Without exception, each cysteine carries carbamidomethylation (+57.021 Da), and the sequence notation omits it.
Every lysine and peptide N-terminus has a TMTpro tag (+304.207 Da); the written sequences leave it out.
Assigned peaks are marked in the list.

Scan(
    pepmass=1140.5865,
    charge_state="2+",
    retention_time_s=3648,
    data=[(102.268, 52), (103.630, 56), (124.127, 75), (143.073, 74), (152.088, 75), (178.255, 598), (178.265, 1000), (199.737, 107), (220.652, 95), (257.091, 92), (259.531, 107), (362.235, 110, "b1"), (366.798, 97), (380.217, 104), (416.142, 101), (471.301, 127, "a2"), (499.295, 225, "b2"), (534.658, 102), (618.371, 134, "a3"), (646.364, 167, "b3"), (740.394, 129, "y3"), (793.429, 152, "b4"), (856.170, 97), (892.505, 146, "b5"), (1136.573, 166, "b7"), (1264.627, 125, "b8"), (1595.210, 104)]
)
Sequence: GHFFVEDQIYCEK [very strong, 99%]
Formula: C92[13C]14H156N20[15N]4O29S; Error: +1.9 ppm; Explained intensity: 34%; Backbone bonds with an ion: 8 of 12; Protein: PDZ and LIM domain protein 1 (Pdlim1, O70400); Position in protein: 295-307; Organism: Mus musculus; Observed mass: 2279.158 Da; Residues whose order the peaks leave open: E6-D7, I9-Y10, C11-K13

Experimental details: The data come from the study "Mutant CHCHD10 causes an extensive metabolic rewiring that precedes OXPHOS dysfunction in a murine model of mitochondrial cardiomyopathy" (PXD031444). Organism(s): Mus musculus. Experimental condition: material: heart. Protease used: trypsin. Instrument = Orbitrap Fusion Lumos; fragmentation = HCD.